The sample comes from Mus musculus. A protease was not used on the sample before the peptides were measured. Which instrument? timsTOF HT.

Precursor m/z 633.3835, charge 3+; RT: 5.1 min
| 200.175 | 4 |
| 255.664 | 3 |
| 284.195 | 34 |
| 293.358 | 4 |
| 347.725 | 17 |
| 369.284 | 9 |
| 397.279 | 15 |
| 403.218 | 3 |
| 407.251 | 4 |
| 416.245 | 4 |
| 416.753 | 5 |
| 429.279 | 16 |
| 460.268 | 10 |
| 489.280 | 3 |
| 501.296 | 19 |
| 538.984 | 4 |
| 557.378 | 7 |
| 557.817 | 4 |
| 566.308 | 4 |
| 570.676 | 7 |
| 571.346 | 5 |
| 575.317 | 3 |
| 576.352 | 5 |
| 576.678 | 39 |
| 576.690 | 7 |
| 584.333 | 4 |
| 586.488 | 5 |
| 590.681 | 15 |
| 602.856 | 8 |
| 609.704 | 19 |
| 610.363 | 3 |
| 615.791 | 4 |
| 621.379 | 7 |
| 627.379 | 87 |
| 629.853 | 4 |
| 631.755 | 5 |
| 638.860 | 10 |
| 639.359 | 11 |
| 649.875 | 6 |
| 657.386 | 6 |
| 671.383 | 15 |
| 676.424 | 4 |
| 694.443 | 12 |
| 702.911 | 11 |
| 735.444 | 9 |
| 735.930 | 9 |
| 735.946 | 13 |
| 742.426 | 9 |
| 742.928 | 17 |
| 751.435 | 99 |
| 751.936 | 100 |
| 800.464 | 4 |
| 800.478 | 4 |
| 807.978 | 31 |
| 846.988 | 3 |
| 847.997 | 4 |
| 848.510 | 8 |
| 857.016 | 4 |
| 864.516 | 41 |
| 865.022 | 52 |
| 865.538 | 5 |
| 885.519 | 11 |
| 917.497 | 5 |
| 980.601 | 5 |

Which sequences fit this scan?
AVLLPKKTESHHKPKGK, 0.99

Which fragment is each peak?
- b3, 284.195
- y6²⁺, 347.725
- a4, 369.284
- b4, 397.279
- internal HHK, 403.218
- y7²⁺, 416.245
- y4, 429.279
- y14³⁺, 538.984
- y5, 557.378
- y10-NH3²⁺, 566.308
- y15³⁺, 576.678
- b11²⁺, 602.856
- y16³⁺, 609.704
- precursor-H2O³⁺, 627.379
- y11-H2O²⁺, 629.853
- y11²⁺, 638.860
- y11²⁺ isotope, 639.359
- b12²⁺, 671.383
- y6, 694.443
- y12²⁺, 702.911
- b13²⁺, 735.444
- b13²⁺ isotope, 735.946
- y13-H2O²⁺, 742.426
- y13-NH3²⁺, 742.928
- y13²⁺, 751.435
- y13²⁺ isotope, 751.936
- y14²⁺, 807.978
- b15²⁺, 847.997
- y15²⁺, 864.516
- y15²⁺ isotope, 865.022
- b9, 980.601